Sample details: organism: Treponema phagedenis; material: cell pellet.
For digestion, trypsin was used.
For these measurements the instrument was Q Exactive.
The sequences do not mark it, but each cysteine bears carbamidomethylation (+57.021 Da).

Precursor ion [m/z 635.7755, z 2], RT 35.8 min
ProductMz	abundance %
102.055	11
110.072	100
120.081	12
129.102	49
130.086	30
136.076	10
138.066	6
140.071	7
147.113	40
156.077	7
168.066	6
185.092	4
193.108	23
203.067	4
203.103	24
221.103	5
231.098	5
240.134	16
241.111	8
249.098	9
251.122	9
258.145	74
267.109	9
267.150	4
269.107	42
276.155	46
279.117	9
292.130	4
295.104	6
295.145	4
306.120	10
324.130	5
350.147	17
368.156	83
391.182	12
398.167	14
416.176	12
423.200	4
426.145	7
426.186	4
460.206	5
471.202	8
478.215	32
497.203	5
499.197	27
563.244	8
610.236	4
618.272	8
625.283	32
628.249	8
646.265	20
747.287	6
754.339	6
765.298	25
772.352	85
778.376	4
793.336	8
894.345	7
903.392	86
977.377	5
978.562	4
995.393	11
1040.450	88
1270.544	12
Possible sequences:
- TEHMFFSDEK: 99%
PTMs: none | Theoretical neutral mass: 1269.5336 Da | Error: +2.2 ppm | Cleavages seen: 8 of 9 | From protein: Pyruvate, phosphate dikinase (ppdK, A0A0B7GVS2) | Protein positions: 579-588 | Order not shown by the fragments: T1-E2
Assigned peaks: 102.055 (imm(E)); 110.072 (imm(H)); 120.081 (imm(F)); 129.102 (y1-H2O); 130.086 (y1-NH3); 147.113 (y1); 203.067 (int(SD)); 203.103 (a2); 231.098 (b2); 241.111 (int(HM-CO)); 249.098 (int(EH-H2O)); 251.122 (int(MF-CO)); 258.145 (y2-H2O); 267.109 (int(EH)); 267.150 (int(FF-CO)); 269.107 (int(HM)); 276.155 (y2); 279.117 (int(MF)); 295.145 (int(FF)); 350.147 (b3-H2O); 368.156 (b3); 391.182 (y3); 416.176 (int(HMF)); 426.186 (int(MFF)); 460.206 (y4-H2O); 471.202 (a4); 478.215 (y4); 497.203 (int(FFSD)); 499.197 (b4); 563.244 (int(HMFF)); 618.272 (a5); 625.283 (y5); 628.249 (b5-H2O); 646.265 (b5); 754.339 (y6-H2O); 772.352 (y6); 793.336 (b6); 903.392 (y7); 977.377 (b8-H2O); 995.393 (b8); 1040.450 (y8); 1270.544 (p)